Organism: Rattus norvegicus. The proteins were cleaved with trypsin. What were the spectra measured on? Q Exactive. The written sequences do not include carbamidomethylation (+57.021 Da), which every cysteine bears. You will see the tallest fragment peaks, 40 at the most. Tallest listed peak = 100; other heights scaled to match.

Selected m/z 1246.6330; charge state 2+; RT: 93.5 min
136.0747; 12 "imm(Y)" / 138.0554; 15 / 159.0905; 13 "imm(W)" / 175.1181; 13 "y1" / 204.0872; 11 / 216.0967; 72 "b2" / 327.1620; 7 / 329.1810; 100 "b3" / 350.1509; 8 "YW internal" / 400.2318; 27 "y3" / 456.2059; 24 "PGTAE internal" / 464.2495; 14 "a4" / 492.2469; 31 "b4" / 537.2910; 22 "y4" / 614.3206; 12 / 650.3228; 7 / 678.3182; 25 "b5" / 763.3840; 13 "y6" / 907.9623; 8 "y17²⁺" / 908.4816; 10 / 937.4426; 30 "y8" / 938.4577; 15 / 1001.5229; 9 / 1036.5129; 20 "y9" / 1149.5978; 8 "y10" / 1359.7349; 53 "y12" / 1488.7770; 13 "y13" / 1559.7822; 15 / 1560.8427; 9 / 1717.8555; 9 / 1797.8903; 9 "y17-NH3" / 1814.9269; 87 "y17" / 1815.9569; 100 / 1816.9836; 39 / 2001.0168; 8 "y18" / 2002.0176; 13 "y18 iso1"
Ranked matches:
#1 TNLYWPGTAEPLLVSSPEHPQR (prob. 0.99)
PTMs: none | Elemental formula: C113H170N30O34 | Mass error: +0.8 ppm | Matched intensity: 71% | Protein: N-sulfoglucosamine sulfohydrolase (Sgsh, A0A8I5ZZ84) | Position in protein: 283-304 | Order taken from the database: T1-N2, P6-A9, P11-L12, P17-E18, P20-Q21